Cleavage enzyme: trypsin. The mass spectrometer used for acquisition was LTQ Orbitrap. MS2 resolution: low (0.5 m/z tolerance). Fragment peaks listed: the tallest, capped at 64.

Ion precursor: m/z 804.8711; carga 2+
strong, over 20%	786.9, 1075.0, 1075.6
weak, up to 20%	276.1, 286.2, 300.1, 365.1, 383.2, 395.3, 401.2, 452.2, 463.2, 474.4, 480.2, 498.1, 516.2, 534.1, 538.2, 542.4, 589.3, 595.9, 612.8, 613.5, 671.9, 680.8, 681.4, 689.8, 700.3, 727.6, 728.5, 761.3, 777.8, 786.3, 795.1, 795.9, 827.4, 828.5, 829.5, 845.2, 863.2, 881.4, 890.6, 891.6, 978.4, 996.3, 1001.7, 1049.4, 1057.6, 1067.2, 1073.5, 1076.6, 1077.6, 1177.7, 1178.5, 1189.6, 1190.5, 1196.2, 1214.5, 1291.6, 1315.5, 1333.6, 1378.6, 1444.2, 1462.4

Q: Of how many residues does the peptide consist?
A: 14 residues in total.

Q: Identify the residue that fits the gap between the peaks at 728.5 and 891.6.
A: The gap equals 163.1 and corresponds to tyrosine (Y), which has a residue mass of 163.1.

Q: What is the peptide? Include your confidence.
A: ETSTDPSYDAFLEK(+6)
How sure: 99%

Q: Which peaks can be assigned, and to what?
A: 395.3 is y3+; 401.2 is b4-H2O+; 516.2 is b5-H2O+; 534.1 is b5+; 538.2 is y9++; 542.4 is y4+; 613.5 is y5+; 689.8 is y12++; 700.3 is b7-H2O+; 728.5 is y6+; 881.4 is b8+; 891.6 is y7+; 1049.4 is b10-H2O+; 1057.6 is y9-H2O+; 1075.6 is y9+; 1076.6 is y9+ isotope; 1190.5 is y10+; 1214.5 is b11+; 1291.6 is y11+; 1378.6 is y12+

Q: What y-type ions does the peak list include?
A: y3, y4, y5, y6, y7, y9, y10, y11 and y12.

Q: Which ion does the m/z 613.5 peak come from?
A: It is y5+ at m/z 613.5: the last 5 residues (AFLEK), charge 1+.

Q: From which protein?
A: Cofilin (COF1, Q03048), residues 43 to 56.

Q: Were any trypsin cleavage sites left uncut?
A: No, none.